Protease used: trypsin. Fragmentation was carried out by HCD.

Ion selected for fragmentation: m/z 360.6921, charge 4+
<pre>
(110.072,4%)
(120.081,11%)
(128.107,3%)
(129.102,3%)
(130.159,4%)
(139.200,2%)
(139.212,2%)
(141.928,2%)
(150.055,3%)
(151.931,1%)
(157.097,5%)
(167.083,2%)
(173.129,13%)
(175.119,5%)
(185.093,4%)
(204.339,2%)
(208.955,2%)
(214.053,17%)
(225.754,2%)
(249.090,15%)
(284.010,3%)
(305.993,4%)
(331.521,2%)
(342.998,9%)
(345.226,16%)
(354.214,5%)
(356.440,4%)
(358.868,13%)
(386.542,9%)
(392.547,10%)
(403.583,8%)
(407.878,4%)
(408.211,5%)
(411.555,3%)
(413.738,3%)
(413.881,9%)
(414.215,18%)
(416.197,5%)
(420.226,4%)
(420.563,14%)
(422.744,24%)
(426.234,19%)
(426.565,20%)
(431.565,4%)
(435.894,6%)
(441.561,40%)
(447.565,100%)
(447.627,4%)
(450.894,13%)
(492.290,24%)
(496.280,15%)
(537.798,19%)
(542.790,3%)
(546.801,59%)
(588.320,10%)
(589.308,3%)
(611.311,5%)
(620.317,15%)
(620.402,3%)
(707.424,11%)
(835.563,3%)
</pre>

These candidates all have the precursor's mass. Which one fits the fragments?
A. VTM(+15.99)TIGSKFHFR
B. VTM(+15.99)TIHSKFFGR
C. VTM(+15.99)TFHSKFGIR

Option C. Totals of matched b and y ions: 6 for A, 6 for B and 11 for C.

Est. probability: 99%
Marked peaks:
ion	m/z
immonium H	110.07
immonium F	120.08
a2	173.13
y1	175.12
internal TM(+15.99)	249.09
y3	345.23
y6++	354.21
parent-NH3++++	356.44
y7-H2O++	413.74
y10+++	413.88
internal SKFG	420.23
y7++	422.74
y11+++	447.57
y4	492.29
y8++	496.28
y9-H2O++	537.80
y9++	546.80
y10-CH4SO++	588.32
y10-H2O++	611.31
y10++	620.32
y6	707.42